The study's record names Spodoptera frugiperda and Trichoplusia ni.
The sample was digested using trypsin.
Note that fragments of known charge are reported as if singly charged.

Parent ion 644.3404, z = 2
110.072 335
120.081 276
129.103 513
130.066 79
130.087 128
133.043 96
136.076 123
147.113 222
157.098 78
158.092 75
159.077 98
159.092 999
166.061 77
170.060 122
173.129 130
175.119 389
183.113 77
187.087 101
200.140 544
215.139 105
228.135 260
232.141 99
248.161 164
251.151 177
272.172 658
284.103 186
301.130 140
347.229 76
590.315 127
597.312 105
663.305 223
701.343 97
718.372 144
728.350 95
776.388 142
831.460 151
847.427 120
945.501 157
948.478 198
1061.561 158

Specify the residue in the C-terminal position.
Lysine, written K.

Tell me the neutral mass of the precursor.
That works out to 1286.666 Da: (m/z − 1.00728) × 2.

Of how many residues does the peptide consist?
Its length is 11 residues.

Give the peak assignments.
y1 +K 147.113; y2 +T 248.161; y3 +V 347.229; y5 +NE 590.315; y6 +Q 718.372; y7 +L 831.460; y8 +N 945.501; b2 +GV 157.098; y1-NH3 130.087; y6-NH3 701.343; a2 129.103; imm. W 159.092

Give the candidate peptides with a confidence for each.
GVWNLQNEVTK (99%)